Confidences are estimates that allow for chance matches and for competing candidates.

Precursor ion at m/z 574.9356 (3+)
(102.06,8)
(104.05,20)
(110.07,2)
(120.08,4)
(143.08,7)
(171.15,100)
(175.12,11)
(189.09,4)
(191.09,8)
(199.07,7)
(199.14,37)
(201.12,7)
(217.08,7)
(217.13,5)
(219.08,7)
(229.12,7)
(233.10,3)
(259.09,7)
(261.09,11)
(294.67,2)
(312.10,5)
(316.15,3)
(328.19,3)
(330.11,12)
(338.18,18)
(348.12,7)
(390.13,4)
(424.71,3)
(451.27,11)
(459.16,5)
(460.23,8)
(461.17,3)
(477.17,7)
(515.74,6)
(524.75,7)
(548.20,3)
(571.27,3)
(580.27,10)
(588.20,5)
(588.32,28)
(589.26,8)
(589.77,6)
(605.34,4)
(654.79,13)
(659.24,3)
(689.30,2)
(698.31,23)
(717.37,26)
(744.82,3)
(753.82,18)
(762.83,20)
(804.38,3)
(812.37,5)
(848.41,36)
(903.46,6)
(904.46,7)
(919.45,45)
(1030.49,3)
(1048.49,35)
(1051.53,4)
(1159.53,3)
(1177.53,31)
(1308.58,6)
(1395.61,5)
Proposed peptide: VVESMEEAMEHIYR, secure
Modified residues: none
Elemental formula: C73H115N19O25S2
Calculated monoisotopic mass: 1721.7753 Da
Mass error: +5.6 ppm
Cleavages seen: 13 of 13
Protein: Gamma-glutamyl phosphate reductase (proA, A0A1M6FHS5)
Fragment ions:
y1+: 175.12
y2+: 338.18
y3+: 451.27
y4+: 588.32
y4++: 294.67
y5+: 717.37
y6+: 848.41
y6++: 424.71
y7+: 919.45
y7++: 460.23
y8+: 1048.49
y8++: 524.75
y9+: 1177.53
y10+: 1308.58
y10++: 654.79
y11+: 1395.61
y11++: 698.31
y12++: 762.83
y13++: 812.37
b2+: 199.14
b3+: 328.19
y8-H2O+: 1030.49
y8-H2O++: 515.74
y9-H2O+: 1159.53
y9-H2O++: 580.27
y11-H2O++: 689.30
y12-H2O++: 753.82
a2+: 171.15
internal ES-CO: 189.09
internal SM-CO: 191.09
internal ES-H2O: 199.07
internal VE-CO: 201.12
internal ES: 217.08
internal SM: 219.08
internal VE: 229.12
internal ME-CO: 233.10
internal EE: 259.09
internal ME: 261.09
internal VES: 316.15
internal ESM-H2O: 330.11
internal ESM: 348.12
internal MEE: 390.13
internal MEEA: 461.17
internal ESME: 477.17
imm. E: 102.06
imm. M: 104.05
imm. H: 110.07

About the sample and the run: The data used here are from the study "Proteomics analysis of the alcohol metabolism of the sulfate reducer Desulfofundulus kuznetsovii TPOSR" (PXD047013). The sample was obtained from Desulfofundulus sp. TPOSR. Recorded for this sample: strain: TPOSR (DSM 110707); genome: GCF_011393055.1; material: cells; treatment: lactate (20 mM) as electron donor; time: mid-exponential phase. Peptides were generated by digestion with trypsin. MS/MS on Orbitrap Exploris 480, fragmentation by HCD.